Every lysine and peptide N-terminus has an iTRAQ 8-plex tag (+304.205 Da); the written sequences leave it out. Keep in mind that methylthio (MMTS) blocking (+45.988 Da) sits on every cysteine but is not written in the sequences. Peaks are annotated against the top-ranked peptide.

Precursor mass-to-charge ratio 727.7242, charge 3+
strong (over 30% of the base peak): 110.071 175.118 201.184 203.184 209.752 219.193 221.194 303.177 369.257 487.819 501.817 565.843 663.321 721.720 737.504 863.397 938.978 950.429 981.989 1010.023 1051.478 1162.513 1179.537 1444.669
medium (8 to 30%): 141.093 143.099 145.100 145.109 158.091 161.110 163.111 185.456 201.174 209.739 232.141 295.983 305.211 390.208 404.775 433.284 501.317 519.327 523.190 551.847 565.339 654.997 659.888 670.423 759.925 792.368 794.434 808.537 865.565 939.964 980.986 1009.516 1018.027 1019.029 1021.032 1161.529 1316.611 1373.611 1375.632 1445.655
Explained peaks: 175.118 y1 +R, 232.141 y2 +G, 390.208 y4 +GT, 663.321 y6 +SW, 792.368 y7 +E, 863.397 y8 +A, 950.429 y9 +S, 1051.478 y10 +T, 1179.537 y11 +Q, 1316.611 y12 +H, 1373.611 y13 +G, 1444.669 y14 +A, 737.504 b1 +K, 369.257 b1++, 808.537 b2 +A, 404.775 b2++, 865.565 b3 +G, 433.284 b3++, 501.817 b4++ +H, 565.843 b5++ +Q, 659.888 b7++ +TS, 759.925 b9++ +AE, 158.091 y1-NH3, 1161.529 y11-H2O, 1162.513 y11-NH3, 794.434 b10-H2O++, 721.720 precursor-H2O+++, 110.071 H immonium, 305.211 intact tag
Peptide: KAGHQTSAESWGTGR 99%
Calculated monoisotopic mass: 2180.1548 Da
Precursor error: -1.8 ppm
Intensity explained: 50%
Observed mass: 2180.151 Da

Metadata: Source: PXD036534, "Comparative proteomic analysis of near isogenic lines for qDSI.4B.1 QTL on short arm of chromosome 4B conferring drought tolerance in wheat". Source organism: Triticum aestivum. Near-isogenic wheat lines differing at the drought tolerance QTL qDSI.4B.1 on chromosome 4BS (tolerant versus susceptible isolines) were grown under well-watered or drought stress conditions, and flag leaves were sampled 7 days after anthesis. Leaf proteomes were compared by iTRAQ 8-plex labelling to find proteins behind the tolerance, with three biological replicates. Sample details: strain: near-isogenic line pair qDSI.4B.1-8; material: flag leaf; time: 7 days after anthesis; fraction: 8. Protein cleavage by trypsin. Instrument of acquisition: Q Exactive HF.